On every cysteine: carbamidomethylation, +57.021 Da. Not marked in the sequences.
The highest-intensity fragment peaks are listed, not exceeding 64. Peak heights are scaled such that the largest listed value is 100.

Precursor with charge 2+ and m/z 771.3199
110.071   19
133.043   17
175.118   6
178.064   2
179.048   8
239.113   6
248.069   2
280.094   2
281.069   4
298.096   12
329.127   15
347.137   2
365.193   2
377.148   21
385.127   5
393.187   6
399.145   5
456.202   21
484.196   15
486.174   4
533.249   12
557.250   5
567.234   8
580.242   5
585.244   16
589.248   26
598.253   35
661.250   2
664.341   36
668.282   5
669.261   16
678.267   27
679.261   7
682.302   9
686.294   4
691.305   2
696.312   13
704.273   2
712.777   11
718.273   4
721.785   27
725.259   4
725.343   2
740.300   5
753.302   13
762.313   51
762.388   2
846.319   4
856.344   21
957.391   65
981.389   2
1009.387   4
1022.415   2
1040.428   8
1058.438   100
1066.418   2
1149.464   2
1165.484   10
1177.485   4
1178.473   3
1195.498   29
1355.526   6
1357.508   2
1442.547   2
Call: VSCHTTCYRPTC (prob. 99%)
Mods: only the fixed ones | Chemical formula: C61H96N20O21S3 | Theoretical neutral mass: 1540.6221 Da | Explained intensity: 86% | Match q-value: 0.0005 | Precursor neutral mass: 1540.625 Da
Peak assignments:
| m/z | ion |
|---|---|
| 179.048 | y1 |
| 280.094 | y2 |
| 377.148 | y3 |
| 533.249 | y4 |
| 696.312 | y5 |
| 856.344 | y6 |
| 957.391 | y7 |
| 1058.438 | y8 |
| 1195.498 | y9 |
| 598.253 | y9++ |
| 1355.526 | y10 |
| 678.267 | y10++ |
| 1442.547 | y11 |
| 721.785 | y11++ |
| 347.137 | b3 |
| 484.196 | b4 |
| 585.244 | b5 |
| 686.294 | b6 |
| 846.319 | b7 |
| 1009.387 | b8 |
| 1165.484 | b9 |
| 682.302 | b11++ |
| 1040.428 | y8-H2O |
| 1177.485 | y9-H2O |
| 1178.473 | y9-NH3 |
| 589.248 | y9-H2O++ |
| 669.261 | y10-H2O++ |
| 712.777 | y11-H2O++ |
| 329.127 | b3-H2O |
| 567.234 | b5-H2O |
| 668.282 | b6-H2O |
| 456.202 | a4 |
| 557.250 | a5 |
| 981.389 | a8 |
| 762.313 | prec-H2O++ |
| 239.113 | internal HT |
| 248.069 | internal SC |
| 298.096 | internal CH |
| 385.127 | internal SCH |
| 399.145 | internal CHT |
| 486.174 | internal SCHT |
| 110.071 | H immonium |
| 133.043 | C(cam) immonium |

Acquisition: Organism of origin: Homo sapiens. The sample: material: laser-microdissected glomeruli from FFPE kidney allograft biopsy. The digestion used trypsin. The instrument in this experiment was Orbitrap Fusion Lumos.